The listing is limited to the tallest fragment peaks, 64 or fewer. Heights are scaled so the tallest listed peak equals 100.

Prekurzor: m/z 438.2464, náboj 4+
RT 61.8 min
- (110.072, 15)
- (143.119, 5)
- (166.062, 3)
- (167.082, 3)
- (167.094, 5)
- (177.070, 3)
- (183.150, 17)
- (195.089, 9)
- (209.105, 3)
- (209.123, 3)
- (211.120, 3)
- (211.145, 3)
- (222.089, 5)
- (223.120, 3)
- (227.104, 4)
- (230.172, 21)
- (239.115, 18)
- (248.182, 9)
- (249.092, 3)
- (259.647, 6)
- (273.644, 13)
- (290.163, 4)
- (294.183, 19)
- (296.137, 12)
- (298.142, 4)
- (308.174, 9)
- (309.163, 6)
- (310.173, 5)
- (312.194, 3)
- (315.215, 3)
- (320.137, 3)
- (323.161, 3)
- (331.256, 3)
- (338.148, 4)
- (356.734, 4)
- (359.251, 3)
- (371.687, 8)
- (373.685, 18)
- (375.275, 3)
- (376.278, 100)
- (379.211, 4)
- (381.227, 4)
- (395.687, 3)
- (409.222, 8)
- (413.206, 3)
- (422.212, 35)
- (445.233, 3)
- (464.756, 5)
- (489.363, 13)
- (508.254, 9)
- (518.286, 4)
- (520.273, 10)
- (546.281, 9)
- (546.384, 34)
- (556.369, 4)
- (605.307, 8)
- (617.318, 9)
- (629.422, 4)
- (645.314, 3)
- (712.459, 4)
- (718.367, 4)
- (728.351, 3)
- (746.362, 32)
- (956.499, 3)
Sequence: THGIHAEPITM(ox)GLK(tmt) - 98%
Theoretical neutral mass: 1748.9446 Da
Precursor mass error: +6.8 ppm
Matched intensity: 81%
Bond coverage: 11 of 13
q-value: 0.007
Organism: Desulfitobacterium hafniense
Observed mass: 1748.956 Da
Assignments:
m/z 376.278: y1
m/z 489.363: y2
m/z 546.384: y3
m/z 239.115: b2
m/z 296.137: b3
m/z 409.222: b4
m/z 546.281: b5
m/z 273.644: b5^2
m/z 617.318: b6
m/z 309.163: b6^2
m/z 746.362: b7
m/z 373.685: b7^2
m/z 422.212: b8^2
m/z 956.499: b9
m/z 359.251: y1-NH3
m/z 629.422: y4-CH4SO
m/z 728.351: b7-H2O
m/z 413.206: b8-H2O^2
m/z 520.273: b10-H2O^2
m/z 211.120: a2
m/z 381.227: a4
m/z 518.286: a5
m/z 718.367: a7
m/z 167.094: int HG-CO
m/z 183.150: int PI-CO
m/z 195.089: int HG
m/z 209.105: int HA
m/z 211.145: int PI
m/z 227.104: int EP
m/z 249.092: int TM(ox)
m/z 294.183: int PIT-H2O
m/z 298.142: int AEP
m/z 308.174: int HGI
m/z 312.194: int PIT
m/z 320.137: int HAE-H2O
m/z 338.148: int HAE
m/z 379.211: int GIHA
m/z 445.233: int HGIH
m/z 110.072: immonium H
m/z 230.172: cleaved tag

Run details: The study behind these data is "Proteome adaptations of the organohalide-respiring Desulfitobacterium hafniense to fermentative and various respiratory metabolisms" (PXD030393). The sample was obtained from Desulfitobacterium hafniense DCB-2. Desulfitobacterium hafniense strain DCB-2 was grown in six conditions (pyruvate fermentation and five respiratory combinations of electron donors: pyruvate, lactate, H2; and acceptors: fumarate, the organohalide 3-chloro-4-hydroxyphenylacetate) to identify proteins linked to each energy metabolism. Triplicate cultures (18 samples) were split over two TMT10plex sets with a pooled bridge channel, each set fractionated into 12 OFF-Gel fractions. The enzyme used for digestion was trypsin. Setup: Orbitrap Fusion Lumos, HCD.